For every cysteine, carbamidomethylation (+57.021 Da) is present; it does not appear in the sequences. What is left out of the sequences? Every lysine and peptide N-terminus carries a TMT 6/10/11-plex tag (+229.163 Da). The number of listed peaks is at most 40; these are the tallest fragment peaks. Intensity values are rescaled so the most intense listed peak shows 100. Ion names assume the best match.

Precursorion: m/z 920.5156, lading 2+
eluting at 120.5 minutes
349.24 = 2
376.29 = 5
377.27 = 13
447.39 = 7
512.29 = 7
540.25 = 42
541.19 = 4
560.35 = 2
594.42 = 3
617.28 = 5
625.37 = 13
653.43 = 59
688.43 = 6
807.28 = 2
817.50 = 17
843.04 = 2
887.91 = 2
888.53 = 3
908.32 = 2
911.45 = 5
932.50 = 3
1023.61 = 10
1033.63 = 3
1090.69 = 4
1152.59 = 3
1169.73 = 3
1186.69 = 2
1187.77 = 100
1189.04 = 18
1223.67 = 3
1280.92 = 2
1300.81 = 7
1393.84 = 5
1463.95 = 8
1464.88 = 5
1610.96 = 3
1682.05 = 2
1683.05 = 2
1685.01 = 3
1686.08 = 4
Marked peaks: y1 +K (376.29); y2 +A (447.39); y3 +I (560.35); y5 +AG (688.43); y6 +E (817.50); y7 +D (932.50); y8 +T (1033.63); y9 +G (1090.69); y10 +P (1187.77); y10 2+ (594.42); y11 +I (1300.81); y12 +Y (1463.95); b1 +F (377.27); b2 +Y (540.25); b3 +I (653.43); b7 (1023.61); b8 +E (1152.59); b9 +A (1223.67); b11 +GI (1393.84); y10-H2O (1169.73); a1 (349.24); a2 (512.29); a3 (625.37); b2 isotope (541.19)
Leading candidate: FYIPGTDEAGIAK, 99%
Formula: C80[13C]8H136N16[15N]2O24
Theoretical neutral mass: 1839.0184 Da
Precursor error: -0.9 ppm
Bond coverage: 12 of 12
Organism: Paratrimastix pyriformis
Measured neutral mass: 1839.017 Da

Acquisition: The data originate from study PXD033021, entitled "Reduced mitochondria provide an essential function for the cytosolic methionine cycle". Origin (species): Paratrimastix pyriformis. Sample conditions: material: cells; tmt channels: differential centrifugation subcellular fractions (LOPIT). The protease used was trypsin. How were the spectra acquired? On Orbitrap Fusion, using CID. Fragments were measured at unit resolution, so match them within 0.5 m/z.